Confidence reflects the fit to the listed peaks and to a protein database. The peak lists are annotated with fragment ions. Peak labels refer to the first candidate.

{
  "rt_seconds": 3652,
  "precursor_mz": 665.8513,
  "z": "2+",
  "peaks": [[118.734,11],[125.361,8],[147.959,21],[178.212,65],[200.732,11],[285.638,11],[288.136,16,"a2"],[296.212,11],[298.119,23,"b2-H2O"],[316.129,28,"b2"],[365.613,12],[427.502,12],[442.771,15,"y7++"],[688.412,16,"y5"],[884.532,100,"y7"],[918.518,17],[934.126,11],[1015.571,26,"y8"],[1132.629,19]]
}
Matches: {"EWMPVTK[GG]LGR": 0.90}
Mods: a diglycine remnant of ubiquitin on K7; Formula: C59H95N17O16S; Calculated mass: 1329.6863 Da; Share of listed intensity explained: 52%; Source protein: Small ribosomal subunit protein uS5 (RPS2, P15880); Residues the ladder does not order: E1-W2, P4-V5, T6-R10

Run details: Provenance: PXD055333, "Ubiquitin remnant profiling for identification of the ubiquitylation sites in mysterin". This sample is of Homo sapiens origin. Sample conditions: strain: HEK293T; material: cells; genotype: mysterin RING finger and RZ finger mutant (H4014N/H4509A) overexpression; extract: K-ε-GG ubiquitin remnant peptide enrichment. Proteolysis was carried out with trypsin. MS/MS on Orbitrap Fusion Lumos, fragmentation by HCD.